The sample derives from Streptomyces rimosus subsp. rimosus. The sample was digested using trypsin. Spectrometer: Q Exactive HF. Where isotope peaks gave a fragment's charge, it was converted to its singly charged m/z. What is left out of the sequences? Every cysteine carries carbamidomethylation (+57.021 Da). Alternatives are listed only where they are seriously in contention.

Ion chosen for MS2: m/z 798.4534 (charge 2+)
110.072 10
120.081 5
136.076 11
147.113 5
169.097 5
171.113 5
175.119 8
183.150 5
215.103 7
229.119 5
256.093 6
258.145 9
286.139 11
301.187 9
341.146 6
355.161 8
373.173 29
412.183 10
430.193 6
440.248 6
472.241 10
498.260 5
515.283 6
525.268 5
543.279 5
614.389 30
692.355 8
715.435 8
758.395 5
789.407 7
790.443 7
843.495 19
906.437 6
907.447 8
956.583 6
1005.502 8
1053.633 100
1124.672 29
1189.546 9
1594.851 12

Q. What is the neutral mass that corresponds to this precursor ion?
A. From (m/z − 1.00728) × 2 we get 1594.892 Da.

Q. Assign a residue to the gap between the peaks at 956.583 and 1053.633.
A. Difference 97.050, in line with proline (P) (residue mass 97.053).

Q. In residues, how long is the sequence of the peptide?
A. Peptide length = 17 residues.

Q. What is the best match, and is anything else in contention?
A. SGIDVAPLGATPASIVK - 0.99

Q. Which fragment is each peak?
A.
ion	m/z
y1	147.113
AP internal	169.097
GI internal	171.113
DV internal	215.103
ID internal	229.119
b3	258.145
GID internal	286.139
b4-H2O	355.161
b4	373.173
PLGAT internal	440.248
b5	472.241
a6	515.283
b6-H2O	525.268
b6	543.279
y6	614.389
y7	715.435
y9	843.495
y10	956.583
y11	1053.633
y12	1124.672

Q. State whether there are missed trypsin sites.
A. No, none.

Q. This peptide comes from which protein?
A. Putative restriction endonuclease domain-containing protein (SRIMR7_21880, A0ABY3Z3B2), residues 99 to 115.